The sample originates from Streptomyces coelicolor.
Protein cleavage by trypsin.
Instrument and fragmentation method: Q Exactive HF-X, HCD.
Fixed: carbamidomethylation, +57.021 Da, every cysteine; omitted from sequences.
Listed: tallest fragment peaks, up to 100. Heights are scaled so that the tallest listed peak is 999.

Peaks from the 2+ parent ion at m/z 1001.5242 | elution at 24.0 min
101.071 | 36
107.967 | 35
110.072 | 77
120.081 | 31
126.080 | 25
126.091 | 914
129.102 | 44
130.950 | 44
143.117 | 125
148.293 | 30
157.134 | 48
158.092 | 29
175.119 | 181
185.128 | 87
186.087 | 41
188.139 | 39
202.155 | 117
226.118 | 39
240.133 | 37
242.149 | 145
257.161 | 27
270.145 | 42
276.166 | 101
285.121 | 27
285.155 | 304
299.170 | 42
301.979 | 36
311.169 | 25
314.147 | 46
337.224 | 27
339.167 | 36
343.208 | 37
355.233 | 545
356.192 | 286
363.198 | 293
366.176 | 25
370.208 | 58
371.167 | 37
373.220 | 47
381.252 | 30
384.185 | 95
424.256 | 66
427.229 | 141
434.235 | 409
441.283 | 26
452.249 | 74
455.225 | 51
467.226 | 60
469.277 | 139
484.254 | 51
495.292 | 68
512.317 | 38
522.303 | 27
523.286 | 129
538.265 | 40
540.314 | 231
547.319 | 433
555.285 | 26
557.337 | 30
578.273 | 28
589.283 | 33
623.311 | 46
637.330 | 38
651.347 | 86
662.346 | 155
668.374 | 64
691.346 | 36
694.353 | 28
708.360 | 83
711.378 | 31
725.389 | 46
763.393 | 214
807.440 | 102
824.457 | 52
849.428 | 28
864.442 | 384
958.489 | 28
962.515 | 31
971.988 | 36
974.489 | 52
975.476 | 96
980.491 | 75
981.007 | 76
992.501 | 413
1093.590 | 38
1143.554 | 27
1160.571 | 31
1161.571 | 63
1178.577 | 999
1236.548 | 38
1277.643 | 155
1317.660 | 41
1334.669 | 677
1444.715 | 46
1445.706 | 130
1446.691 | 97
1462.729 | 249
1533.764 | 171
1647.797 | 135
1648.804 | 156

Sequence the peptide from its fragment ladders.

The precursor at m/z 1001.5242, charge 2+, has a neutral mass of 2001.034 Da.

The y series is read from the C-terminus and starts from water plus a proton (19.018):
y1 175.119: +156.101 = R
y2 276.166: +101.047 = T
y3 363.198: +87.032 = S
y4 434.235: +71.037 = A
y5 547.319: +113.084 = L/I
y6 662.346: +115.027 = D
y7 763.393: +101.047 = T
y8 864.442: +101.049 = T
y9 992.501: +128.059 = Q
y10 1178.577: +186.076 = W
y11 1277.643: +99.066 = V
y12 1334.669: +57.026 = G
y13 1462.729: +128.060 = Q
y14 1533.764: +71.035 = A
y15 1647.797: +114.033 = N
From: last y ion; to: whole peptide (MH+); difference: 354.24 = an unresolved gap

b series from the N-terminal end, starting value H+ (1.007):
b2 185.128: +184.121 = a gap (could be A + L/I, in either order)
b? 355.233: +170.105 = a gap (could be A + V, or G + L/I, in either order)
b? 469.277: +114.044 = N
b? 540.314: +71.037 = A
b? 668.374: +128.060 = Q
b? 725.389: +57.015 = G
b? 824.457: +99.068 = V

Reading, N- to C-terminus: {184.121}{170.105}NAQGVWQTTDLASTR (unresolved stretches are given as masses). I and L are not distinguished.

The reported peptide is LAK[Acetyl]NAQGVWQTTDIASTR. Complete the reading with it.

- LA: calculated 184.121, observed 184.121
- K[Acetyl]: calculated 170.106, observed 170.105
The whole peptide comes to 2001.028 Da, against 2001.034 measured.

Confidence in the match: 99%
Matched peaks:
175.119: y1
276.166: y2
363.198: y3
434.235: y4
547.319: y5
662.346: y6
763.393: y7
864.442: y8
992.501: y9
1178.577: y10
1277.643: y11
1334.669: y12
1462.729: y13
1533.764: y14
1647.797: y15
185.128: b2
355.233: b3
469.277: b4
540.314: b5
668.374: b6
725.389: b7
824.457: b8
158.092: y1-NH3
974.489: y9-H2O
975.476: y9-NH3
1160.571: y10-H2O
1444.715: y13-H2O
1445.706: y13-NH3
337.224: b3-H2O
452.249: b4-NH3
522.303: b5-H2O
523.286: b5-NH3
651.347: b6-NH3
708.360: b7-NH3
807.440: b8-NH3
157.134: a2
441.283: a4
512.317: a5
186.087: internal NA
242.149: internal AK[Acetyl]
257.161: internal K[Acetyl]N-CO
285.155: internal K[Acetyl]N
314.147: internal NAQ
356.192: internal AK[Acetyl]N
371.167: internal NAQG
427.229: internal AK[Acetyl]NA
484.254: internal K[Acetyl]NAQ
101.071: imm(Q)
126.091: imm(K(ac)-NH3)
143.117: imm(K(ac))
1648.804: y15 isotope